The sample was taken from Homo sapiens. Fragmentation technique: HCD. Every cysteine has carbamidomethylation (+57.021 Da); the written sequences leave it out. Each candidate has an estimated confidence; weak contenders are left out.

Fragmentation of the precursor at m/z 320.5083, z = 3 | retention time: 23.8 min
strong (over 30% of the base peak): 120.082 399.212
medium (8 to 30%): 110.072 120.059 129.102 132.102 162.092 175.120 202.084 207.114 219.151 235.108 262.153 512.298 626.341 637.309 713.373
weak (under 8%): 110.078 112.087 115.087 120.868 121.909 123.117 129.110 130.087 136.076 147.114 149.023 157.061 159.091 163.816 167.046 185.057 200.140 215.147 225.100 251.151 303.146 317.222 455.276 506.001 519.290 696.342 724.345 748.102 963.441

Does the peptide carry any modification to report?
No, none.

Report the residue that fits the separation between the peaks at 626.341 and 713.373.
The gap comes to 87.032. The residue that fits is serine (S), residue mass 87.032.

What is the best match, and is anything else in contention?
{"VFSNLHSR": 0.99}

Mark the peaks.
y1 (175.120), y2 (262.153), y3 (399.212), y4 (512.298), y5 (626.341), y6 (713.373), y6-NH3 (696.342), a2 (219.151), internal SN (202.084), internal FS-CO (207.114), internal HS (225.100), internal FS (235.108), internal LH (251.151), Imm-H (110.072), Imm-R-NH3 (112.087), Imm-F (120.082)

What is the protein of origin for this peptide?
Probable ATP-dependent RNA helicase DDX20 (DDX20, Q9UHI6), residues 314 to 321.

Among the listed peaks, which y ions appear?
y1, y2, y3, y4, y5 and y6.

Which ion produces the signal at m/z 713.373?
The peak at m/z 713.373 belongs to y6, i.e. the last 6 residues (SNLHSR), charge 1+.

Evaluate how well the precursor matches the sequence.
m/z calculated: 320.5068. Resulting error: +4.8 ppm.